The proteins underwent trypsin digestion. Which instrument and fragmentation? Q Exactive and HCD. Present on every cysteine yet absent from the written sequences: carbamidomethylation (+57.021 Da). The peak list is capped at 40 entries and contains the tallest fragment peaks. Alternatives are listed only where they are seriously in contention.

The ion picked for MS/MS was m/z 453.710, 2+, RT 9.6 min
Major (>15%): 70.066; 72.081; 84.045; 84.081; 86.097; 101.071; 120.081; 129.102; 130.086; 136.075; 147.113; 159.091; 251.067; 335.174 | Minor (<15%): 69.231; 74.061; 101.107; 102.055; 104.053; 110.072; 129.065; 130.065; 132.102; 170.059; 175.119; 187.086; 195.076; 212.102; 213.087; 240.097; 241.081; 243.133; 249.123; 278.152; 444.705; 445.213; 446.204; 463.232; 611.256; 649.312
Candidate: QEWQGMK (prob. 99%)
Calculated monoisotopic mass: 905.4065 Da | Explained intensity: 63% | Bonds covered: 5 of 6 | Precursor neutral mass: 905.405 Da
Marked peaks: y1 = 147.113; y2 = 278.152; y3 = 335.174; y4 = 463.232; y5 = 649.312; y1-18 = 129.102; y1-17 = 130.086; y4-17 = 446.204; b2-18 = 240.097; b2-17 = 241.081; b5-18 = 611.256; a1 = 101.071; precursor-18^2+ = 444.705; immonium E-18 = 84.045; immonium K-17 = 84.081; immonium K = 101.107; immonium E = 102.055; immonium M = 104.053; immonium W = 159.091